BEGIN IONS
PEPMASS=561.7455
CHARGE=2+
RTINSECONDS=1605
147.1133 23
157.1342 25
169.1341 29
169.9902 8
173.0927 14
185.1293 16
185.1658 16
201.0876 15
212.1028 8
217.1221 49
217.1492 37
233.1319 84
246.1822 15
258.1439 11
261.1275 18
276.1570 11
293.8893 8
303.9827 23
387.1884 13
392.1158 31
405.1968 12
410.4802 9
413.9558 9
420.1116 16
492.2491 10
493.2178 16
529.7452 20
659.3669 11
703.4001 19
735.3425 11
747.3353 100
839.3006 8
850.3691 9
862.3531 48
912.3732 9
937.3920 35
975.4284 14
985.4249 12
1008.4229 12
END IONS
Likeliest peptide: M(+15.99)IDPNMEEK (very strong, 99%)
Modified residues: oxidation on M1
Molecular formula: C45H75N11O18S2
Calculated mass: 1121.4733 Da
Mass error: +2.8 ppm
Intensity explained: 45%
Source protein: Regulator of G-protein signaling 9 (rgs9b, A0A8M9PWJ6)
Neutral mass: 1121.476 Da
What each peak is: {"747.3353": "y6", "233.1319": "a2", "862.3531": "y7", "147.1133": "y1", "529.7452": "parent-CH4SO++", "261.1275": "b2", "975.4284": "y8", "387.1884": "y3-H2O", "405.1968": "y3", "276.1570": "y2", "258.1439": "y2-H2O", "912.3732": "b8-CH4SO", "212.1028": "internal PN"}

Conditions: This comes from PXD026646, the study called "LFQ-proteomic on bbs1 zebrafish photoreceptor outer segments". Origin (species): Danio rerio. Conditions of this sample: material: photoreceptor outer segments (retina); genotype: wild type sibling; time: adult, 5 months; extract: sucrose gradient enriched outer segments. Proteins were subjected to digestion with trypsin. Recorded with HCD fragmentation (instrument: Q Exactive HF).